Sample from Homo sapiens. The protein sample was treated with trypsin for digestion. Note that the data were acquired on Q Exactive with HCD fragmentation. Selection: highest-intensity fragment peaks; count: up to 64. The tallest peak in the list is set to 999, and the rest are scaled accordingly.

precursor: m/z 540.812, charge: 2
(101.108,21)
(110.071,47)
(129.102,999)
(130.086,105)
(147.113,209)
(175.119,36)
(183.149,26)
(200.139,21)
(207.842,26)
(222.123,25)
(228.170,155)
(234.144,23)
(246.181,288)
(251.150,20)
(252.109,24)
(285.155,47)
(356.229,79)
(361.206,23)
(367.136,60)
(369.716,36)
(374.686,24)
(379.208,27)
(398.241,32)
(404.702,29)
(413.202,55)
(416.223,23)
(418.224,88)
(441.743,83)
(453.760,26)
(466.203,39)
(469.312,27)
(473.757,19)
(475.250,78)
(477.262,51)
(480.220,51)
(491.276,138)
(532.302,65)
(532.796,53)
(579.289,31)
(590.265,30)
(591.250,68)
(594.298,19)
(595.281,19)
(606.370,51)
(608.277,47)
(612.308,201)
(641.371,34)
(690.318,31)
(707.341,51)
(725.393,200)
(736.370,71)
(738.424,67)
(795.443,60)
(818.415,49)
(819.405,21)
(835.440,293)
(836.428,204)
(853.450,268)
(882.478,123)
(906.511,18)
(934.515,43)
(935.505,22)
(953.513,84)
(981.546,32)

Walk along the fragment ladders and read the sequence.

The precursor sits at m/z 540.812 with charge 2+, so the neutral mass is 1079.609 Da.

y-ion series, C-terminus onward, starting at 19.018 (water plus a proton):
y1 147.113: +128.095 = K
y2 246.181: +99.068 = V
y3 361.206: +115.025 = D
y4 475.250: +114.044 = N
y5 612.308: +137.058 = H
y6 725.393: +113.085 = L/I
y7 853.450: +128.057 = Q
y8 981.546: +128.096 = K
The gap from the last y ion to the whole peptide (MH+) is 99.07, which corresponds to V

b-ion ladder, read starting at the N-terminus, from a single proton (1.007):
b2 228.170: +227.163 = a gap that may be K + V (this step gives no order)
b3 356.229: +128.059 = Q
b4 469.312: +113.083 = L/I
b5 606.370: +137.058 = H
b7 835.440: +229.070 = a gap that may be D + N (this step gives no order)
b8 934.515: +99.075 = V
Beyond the last b ion, up to the whole peptide (MH+, less water): 128.09 = K

Matched to VKQIHNDVK, 1079.609 Da calc. Caveat: nothing in these steps tells L from I.

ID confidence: almost certain
Peak identities: 147.113 = y1, 246.181 = y2, 361.206 = y3, 475.250 = y4, 612.308 = y5, 725.393 = y6, 853.450 = y7, 981.546 = y8, 491.276 = y8²⁺, 228.170 = b2, 356.229 = b3, 469.312 = b4, 606.370 = b5, 835.440 = b7, 418.224 = b7²⁺, 934.515 = b8, 129.102 = y1-H2O, 130.086 = y1-NH3, 594.298 = y5-H2O, 595.281 = y5-NH3, 836.428 = y7-NH3, 818.415 = b7-NH3, 906.511 = a8, 532.302 = parent-NH3²⁺, 251.150 = internal IH, 252.109 = internal HN, 367.136 = internal HND, 379.208 = internal QIH, 466.203 = internal HNDV, 480.220 = internal IHND, 101.108 = Imm-K, 110.071 = Imm-H